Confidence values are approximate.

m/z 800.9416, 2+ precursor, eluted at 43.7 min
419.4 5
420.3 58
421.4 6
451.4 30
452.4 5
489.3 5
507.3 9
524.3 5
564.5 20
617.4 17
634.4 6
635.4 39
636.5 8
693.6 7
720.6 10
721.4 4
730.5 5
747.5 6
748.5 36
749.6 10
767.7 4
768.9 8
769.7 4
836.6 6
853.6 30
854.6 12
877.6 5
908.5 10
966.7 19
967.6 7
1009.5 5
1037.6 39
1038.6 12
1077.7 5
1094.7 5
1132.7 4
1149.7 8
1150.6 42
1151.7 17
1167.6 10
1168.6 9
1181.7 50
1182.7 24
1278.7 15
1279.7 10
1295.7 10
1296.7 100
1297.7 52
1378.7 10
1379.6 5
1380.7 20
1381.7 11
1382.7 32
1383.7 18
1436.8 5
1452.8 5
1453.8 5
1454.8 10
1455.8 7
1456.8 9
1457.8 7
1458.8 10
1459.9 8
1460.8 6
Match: [iTRAQ8plex]-DSQIC[Carbamidomethyl]ELK[iTRAQ8plex]
Assignment confidence: 99%
Calculated mass: 1599.8752 Da; Error: -4.1 ppm; Intensity explained: 55%; Bond coverage: 7 of 7
Assignments:
ion	m/z
b1+	420.3
b1+ 13C	421.4
y1+	451.4
y1+ 13C	452.4
b2-H2O+	489.3
b2+	507.3
y2+	564.5
b3-H2O+	617.4
b3+	635.4
b3+ 13C	636.5
y3+	693.6
b4-H2O+	730.5
b4+	748.5
b4+ 13C	749.6
y4-NH3+	836.6
y4+	853.6
y4+ 13C	854.6
b5+	908.5
y5+	966.7
y5+ 13C	967.6
a6+	1009.5
b6+	1037.6
b6+ 13C	1038.6
y6-NH3+	1077.7
y6+	1094.7
b7-H2O+	1132.7
b7+	1150.6
b7+ 13C	1151.7
y7+	1181.7
y7+ 13C	1182.7

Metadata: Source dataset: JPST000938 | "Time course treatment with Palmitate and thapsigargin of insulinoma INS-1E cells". The sample was taken from Rattus rattus. Recorded for this sample: material: INS-1E insulinoma cells; strain: INS-1E. Proteolysis was carried out with trypsin. Which instrument and fragmentation? LTQ Orbitrap Velos and CID. MS2 resolution: low (0.5 m/z tolerance).